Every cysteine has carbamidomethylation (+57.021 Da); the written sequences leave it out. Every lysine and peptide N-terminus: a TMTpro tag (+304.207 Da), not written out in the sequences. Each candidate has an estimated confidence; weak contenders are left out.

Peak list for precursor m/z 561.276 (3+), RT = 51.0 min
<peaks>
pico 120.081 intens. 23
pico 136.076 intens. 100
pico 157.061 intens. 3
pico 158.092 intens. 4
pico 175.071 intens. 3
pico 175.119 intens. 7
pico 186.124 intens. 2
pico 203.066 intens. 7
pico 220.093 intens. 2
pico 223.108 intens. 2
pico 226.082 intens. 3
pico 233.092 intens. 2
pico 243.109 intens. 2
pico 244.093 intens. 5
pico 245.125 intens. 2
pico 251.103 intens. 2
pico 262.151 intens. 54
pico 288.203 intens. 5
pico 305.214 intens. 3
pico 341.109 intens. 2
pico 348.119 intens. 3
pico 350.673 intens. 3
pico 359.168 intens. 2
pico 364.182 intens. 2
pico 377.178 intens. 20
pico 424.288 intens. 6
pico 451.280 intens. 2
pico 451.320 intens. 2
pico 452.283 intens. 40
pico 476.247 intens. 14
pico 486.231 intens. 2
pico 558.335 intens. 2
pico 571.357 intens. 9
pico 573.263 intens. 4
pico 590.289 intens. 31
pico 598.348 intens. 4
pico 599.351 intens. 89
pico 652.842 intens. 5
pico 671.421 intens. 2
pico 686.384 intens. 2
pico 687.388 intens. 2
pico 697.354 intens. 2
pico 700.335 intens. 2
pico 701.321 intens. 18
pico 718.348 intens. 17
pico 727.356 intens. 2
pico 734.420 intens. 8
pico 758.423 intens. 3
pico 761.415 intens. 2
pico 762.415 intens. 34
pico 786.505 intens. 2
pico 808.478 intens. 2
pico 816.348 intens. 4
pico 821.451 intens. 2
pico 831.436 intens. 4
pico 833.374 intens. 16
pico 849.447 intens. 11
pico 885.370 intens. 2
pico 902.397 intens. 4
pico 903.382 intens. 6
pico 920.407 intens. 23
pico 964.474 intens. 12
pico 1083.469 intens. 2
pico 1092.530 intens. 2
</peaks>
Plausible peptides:
1. FFYSDQNVDSR [0.99]
Mods: only the fixed ones; Molecular formula: C69[13C]7H109N17[15N]2O24; Theoretical neutral mass: 1680.8068 Da; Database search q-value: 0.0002; Neutral mass: 1680.806 Da
Explained peaks:
136.076: imm(Y)
599.351: b2
262.151: y2
452.283: b1
762.415: b3
590.289: y5
920.407: y8
120.081: imm(F)
377.178: y3
701.321: y6-NH3
718.348: y6
833.374: y7
476.247: y4
964.474: b5
849.447: b4
571.357: a2
734.420: a3
175.119: y1
203.066: internal-SD
424.288: a1
903.382: y8-NH3
244.093: internal-DQ
902.397: y8-H2O
573.263: y5-NH3
158.092: y1-NH3
831.436: b4-H2O
816.348: y7-NH3
305.214: cleaved tag
175.071: internal-SD-CO
350.673: y6-H2O²⁺
1092.530: b6
245.125: y2-NH3
1083.469: y9
700.335: y6-H2O
233.092: internal-YS-H2O
223.108: internal-YS-CO
243.109: internal-QN
821.451: a4
251.103: internal-YS
359.168: y3-H2O

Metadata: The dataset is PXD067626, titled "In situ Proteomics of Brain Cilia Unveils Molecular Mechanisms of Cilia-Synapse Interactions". Sample species: Mus musculus. Experimental condition: extract: streptavidin-enriched biotinylated proteins; fraction: fraction 5. Enzyme: trypsin. The peptide ions were fragmented by HCD.